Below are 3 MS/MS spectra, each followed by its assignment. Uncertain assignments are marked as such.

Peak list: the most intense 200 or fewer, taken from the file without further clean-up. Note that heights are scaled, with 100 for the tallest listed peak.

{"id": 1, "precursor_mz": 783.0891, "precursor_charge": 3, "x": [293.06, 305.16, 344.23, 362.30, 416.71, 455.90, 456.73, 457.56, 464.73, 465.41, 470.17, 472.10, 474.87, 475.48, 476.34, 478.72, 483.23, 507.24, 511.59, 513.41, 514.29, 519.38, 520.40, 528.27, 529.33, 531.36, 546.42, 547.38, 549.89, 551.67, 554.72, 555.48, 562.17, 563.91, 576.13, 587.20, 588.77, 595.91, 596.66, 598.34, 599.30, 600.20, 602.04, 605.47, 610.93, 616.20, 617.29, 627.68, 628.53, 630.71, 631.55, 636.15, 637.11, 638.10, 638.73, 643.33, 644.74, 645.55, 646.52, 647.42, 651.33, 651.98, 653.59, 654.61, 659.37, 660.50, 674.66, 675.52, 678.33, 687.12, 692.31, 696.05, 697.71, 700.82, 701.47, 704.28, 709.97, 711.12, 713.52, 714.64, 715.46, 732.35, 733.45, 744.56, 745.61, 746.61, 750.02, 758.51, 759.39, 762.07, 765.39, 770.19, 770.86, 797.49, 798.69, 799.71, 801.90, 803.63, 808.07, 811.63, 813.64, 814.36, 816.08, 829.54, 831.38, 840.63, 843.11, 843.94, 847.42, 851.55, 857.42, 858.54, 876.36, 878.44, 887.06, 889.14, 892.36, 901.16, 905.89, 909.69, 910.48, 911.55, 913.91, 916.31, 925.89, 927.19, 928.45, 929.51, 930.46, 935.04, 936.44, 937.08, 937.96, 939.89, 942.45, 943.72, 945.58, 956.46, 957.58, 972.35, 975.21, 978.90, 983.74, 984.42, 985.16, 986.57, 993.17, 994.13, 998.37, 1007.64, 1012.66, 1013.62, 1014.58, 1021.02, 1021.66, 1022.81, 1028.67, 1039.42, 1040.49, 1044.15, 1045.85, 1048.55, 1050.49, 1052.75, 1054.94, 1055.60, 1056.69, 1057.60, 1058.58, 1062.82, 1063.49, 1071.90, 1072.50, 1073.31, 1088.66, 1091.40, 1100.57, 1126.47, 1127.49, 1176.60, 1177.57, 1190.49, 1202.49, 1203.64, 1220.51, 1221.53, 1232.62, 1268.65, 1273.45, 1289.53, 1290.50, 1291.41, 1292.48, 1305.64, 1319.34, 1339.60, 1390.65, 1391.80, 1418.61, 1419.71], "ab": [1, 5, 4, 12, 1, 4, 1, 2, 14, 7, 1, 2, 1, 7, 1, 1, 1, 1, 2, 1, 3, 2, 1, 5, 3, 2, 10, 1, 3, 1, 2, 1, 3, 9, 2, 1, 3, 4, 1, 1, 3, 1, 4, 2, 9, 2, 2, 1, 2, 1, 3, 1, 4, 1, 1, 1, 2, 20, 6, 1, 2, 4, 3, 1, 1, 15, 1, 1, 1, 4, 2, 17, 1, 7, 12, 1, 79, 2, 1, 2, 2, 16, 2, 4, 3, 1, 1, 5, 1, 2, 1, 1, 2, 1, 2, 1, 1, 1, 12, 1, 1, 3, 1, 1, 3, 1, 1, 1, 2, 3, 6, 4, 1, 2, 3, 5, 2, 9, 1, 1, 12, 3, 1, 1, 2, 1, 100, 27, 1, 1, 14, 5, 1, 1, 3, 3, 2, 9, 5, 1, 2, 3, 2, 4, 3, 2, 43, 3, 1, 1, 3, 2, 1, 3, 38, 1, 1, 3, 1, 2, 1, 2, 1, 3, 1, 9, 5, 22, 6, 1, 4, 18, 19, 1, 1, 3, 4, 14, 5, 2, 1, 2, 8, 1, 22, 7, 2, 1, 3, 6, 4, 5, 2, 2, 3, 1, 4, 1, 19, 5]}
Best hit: unknown

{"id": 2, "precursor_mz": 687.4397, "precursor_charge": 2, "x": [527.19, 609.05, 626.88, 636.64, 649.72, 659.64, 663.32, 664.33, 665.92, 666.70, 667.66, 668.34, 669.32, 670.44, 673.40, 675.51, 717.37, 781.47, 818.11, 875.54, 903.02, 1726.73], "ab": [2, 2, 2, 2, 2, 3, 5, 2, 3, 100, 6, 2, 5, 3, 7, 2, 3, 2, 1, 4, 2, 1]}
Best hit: no peptide assigned

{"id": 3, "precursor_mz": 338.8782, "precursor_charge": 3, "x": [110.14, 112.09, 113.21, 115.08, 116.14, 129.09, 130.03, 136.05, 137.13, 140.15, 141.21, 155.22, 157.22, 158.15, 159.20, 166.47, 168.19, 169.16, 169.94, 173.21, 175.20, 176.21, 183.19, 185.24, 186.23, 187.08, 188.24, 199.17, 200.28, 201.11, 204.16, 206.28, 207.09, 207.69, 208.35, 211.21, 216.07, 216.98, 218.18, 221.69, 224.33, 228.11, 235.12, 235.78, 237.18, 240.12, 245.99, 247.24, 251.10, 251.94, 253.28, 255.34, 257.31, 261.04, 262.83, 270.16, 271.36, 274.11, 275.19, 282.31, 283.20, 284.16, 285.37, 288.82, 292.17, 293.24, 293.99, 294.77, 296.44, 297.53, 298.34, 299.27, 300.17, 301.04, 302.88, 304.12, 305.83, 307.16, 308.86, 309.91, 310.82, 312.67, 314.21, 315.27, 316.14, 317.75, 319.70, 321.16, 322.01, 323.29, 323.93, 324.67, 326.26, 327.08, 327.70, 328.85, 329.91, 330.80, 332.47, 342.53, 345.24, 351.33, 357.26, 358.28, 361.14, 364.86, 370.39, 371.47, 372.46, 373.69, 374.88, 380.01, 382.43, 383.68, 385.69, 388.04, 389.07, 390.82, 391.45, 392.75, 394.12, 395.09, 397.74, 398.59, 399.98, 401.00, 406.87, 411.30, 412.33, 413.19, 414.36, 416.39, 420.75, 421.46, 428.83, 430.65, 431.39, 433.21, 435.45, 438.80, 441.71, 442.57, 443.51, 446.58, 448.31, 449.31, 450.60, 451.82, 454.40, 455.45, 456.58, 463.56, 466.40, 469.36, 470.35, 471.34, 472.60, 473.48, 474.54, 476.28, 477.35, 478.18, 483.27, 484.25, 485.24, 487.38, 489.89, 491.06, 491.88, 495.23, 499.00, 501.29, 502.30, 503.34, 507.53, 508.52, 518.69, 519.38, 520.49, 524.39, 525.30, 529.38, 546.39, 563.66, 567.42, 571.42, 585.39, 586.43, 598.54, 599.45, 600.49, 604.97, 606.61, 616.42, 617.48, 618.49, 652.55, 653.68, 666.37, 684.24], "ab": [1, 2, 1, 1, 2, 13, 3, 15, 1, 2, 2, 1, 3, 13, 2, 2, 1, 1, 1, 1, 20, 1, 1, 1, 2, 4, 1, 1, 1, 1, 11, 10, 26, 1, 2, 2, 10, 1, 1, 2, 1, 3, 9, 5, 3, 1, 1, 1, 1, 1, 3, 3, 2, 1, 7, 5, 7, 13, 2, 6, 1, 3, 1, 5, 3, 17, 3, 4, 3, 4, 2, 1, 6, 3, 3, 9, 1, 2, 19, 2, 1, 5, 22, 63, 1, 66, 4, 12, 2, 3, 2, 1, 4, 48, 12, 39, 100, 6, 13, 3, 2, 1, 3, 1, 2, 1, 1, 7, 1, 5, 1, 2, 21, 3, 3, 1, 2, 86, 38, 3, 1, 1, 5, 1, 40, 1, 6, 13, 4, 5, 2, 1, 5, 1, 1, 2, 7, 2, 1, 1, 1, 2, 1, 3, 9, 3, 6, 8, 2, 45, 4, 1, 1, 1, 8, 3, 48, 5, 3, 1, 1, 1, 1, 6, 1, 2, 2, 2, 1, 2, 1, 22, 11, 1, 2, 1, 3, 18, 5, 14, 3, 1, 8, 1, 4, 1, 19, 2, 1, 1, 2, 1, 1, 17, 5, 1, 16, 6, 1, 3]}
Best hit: AYKKIHVR
Confidence: 95%
Theoretical neutral mass: 1013.6134 Da
Fragment assignments: y1 (175.20) | y2 (274.11) | y3 (411.30) | y3^2 (206.28) | y4 (524.39) | y5 (652.55) | y5^2 (327.08) | y6^2 (390.82) | y7^2 (472.60) | y7^3 (315.27) | b2 (235.12) | y1-NH3 (158.15) | a2 (207.09) | imm Y (136.05) | y3 M+1 (412.33) | y4 M+1 (525.30) | y5 M+1 (653.68)

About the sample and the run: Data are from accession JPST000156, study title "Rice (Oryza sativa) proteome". Sample: Oryza sativa. Shotgun proteogenomics of undifferentiated cultured rice cells to build a proteome database that maps peptides to the rice genome and finds novel gene features. Tryptic digests were analysed unfractionated or after strong cation exchange or isoelectric focusing fractionation. Tryptic digests of cultured rice cell proteins, optionally fractionated by SCX or IEF; nanoLC-MS/MS on an LTQ Orbitrap hybrid ion trap-orbitrap. Digestion enzyme: trypsin. Acquisition instrument: LTQ Orbitrap. MS2 resolution: low (0.5 m/z tolerance).